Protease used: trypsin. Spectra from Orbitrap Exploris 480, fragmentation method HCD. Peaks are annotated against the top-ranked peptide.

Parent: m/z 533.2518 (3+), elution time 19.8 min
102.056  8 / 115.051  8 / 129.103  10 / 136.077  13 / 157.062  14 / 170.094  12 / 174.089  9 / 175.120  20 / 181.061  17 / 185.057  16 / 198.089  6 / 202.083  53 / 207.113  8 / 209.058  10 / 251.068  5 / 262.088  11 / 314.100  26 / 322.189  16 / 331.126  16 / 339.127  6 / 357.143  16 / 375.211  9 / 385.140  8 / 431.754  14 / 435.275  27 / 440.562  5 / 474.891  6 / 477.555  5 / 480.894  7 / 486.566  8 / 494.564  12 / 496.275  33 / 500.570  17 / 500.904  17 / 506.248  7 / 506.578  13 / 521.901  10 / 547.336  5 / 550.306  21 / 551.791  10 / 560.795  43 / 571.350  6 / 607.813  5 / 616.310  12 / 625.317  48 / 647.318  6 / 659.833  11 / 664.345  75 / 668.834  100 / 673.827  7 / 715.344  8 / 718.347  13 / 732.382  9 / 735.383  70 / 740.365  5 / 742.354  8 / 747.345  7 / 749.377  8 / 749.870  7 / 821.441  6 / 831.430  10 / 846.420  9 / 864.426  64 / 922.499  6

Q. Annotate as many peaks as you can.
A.
| m/z | ion |
|---|---|
| 102.056 | immonium E |
| 175.120 | y1+ |
| 198.089 | b2-CH4SO+ |
| 262.088 | b2+ |
| 375.211 | y6++ |
| 431.754 | y7++ |
| 496.275 | y8++ |
| 551.791 | y9-H2O++ |
| 560.795 | y9++ |
| 616.310 | y10-H2O++ |
| 625.317 | y10++ |
| 659.833 | y11-H2O++ |
| 668.834 | y11++ |
| 732.382 | y6-NH3+ |
| 742.354 | y12++ |

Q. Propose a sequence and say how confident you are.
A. NM(ox)SEEEITSMVRR (confidence 99%)

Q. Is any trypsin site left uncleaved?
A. Total missed: 1 (after R12).

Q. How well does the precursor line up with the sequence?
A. From the calculated m/z, 533.2485, an error of +6.2 ppm follows.

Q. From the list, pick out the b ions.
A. b2.